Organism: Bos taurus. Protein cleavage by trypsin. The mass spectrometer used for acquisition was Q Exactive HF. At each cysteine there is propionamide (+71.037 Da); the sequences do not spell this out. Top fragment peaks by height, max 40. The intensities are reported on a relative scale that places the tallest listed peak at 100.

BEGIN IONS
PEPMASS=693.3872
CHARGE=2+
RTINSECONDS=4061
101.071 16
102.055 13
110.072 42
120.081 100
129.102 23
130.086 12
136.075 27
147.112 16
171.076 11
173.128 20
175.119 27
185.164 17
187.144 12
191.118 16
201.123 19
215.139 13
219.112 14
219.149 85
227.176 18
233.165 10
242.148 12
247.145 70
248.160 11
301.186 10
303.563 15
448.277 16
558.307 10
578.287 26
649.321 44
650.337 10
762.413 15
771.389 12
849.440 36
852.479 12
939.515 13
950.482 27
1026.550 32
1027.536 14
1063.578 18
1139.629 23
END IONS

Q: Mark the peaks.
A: imm. F = 120.081, y1-H2O = 129.102, y1-NH3 = 130.086, y1 = 147.112, int LS-CO = 173.128, int IT-CO = 187.144, int LS = 201.123, int IT = 215.139, a2 = 219.149, b2 = 247.145, y2 = 248.160, y6-NH3²⁺ = 301.186, y4 = 448.277, y8 = 852.479, y9 = 939.515, y10 = 1026.550, y11 = 1139.629

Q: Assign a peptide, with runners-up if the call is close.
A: VFLSSFSAVSITK, 0.99

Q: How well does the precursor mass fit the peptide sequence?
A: The error is -0.3 ppm, given a calculated m/z of 693.3874.

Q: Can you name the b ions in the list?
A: b2.

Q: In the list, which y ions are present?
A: y1, y2, y4, y8, y9, y10 and y11.